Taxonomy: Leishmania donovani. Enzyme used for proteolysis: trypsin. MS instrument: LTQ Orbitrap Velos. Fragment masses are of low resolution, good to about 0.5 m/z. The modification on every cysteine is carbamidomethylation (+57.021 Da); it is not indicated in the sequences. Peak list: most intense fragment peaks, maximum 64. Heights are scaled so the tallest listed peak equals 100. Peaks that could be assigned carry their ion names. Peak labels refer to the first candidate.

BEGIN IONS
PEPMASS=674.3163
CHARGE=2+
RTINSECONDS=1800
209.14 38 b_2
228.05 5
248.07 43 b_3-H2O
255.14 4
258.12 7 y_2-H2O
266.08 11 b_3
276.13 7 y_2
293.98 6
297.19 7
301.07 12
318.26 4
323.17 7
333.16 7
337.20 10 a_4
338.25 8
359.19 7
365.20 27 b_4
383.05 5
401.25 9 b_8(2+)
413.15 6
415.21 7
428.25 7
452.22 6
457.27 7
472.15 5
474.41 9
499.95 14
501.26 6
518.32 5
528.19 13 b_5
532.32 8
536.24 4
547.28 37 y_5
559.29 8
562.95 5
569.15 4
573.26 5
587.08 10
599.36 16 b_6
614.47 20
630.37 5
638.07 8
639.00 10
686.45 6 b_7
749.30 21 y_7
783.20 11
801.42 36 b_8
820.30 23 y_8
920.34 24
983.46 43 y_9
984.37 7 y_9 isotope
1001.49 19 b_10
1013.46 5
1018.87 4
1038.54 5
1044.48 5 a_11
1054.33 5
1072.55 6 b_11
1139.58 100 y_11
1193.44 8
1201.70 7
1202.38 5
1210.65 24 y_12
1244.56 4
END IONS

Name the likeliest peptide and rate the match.
- HAGVYASDAEAEK: near certain, 99%